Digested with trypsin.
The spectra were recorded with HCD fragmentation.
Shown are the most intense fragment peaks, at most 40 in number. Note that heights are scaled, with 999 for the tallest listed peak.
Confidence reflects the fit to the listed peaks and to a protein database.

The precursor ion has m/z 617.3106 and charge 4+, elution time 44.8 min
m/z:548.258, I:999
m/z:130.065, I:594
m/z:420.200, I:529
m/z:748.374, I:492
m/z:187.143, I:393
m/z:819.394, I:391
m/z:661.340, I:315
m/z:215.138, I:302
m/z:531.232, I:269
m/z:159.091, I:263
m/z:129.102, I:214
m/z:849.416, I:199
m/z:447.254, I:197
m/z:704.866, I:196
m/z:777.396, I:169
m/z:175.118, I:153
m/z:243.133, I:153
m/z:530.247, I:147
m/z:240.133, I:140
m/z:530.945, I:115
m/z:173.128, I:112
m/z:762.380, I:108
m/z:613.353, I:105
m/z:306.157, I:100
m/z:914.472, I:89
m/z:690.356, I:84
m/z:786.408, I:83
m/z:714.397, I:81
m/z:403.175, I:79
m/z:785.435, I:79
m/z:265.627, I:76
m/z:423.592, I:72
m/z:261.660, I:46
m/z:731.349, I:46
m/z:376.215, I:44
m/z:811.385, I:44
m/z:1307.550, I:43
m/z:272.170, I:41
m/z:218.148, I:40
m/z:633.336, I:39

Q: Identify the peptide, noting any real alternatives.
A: LEEKLTAEKLM[+15.9949]EWTSLQNMR
Estimated probability: 99%

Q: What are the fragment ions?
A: 159.09 = Imm-W; 175.12 = y1; 215.14 = a2; 243.13 = b2; 306.16 = y2; 403.18 = y3-NH3; 420.20 = y3; 530.25 = y4-H2O; 531.23 = y4-NH3; 548.26 = y4; 613.35 = b5; 661.34 = y5; 714.40 = b6; 731.35 = y6-NH3; 748.37 = y6; 785.44 = b7; 849.42 = y7; 914.47 = b8

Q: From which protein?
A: Serpin B3 (SERPINB3, P29508), residues 257 to 276; number of other genes with the same peptide: 1.

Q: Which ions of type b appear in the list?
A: b2, b5, b6, b7 and b8.

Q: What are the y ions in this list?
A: y1, y2, y3, y4, y5, y6 and y7.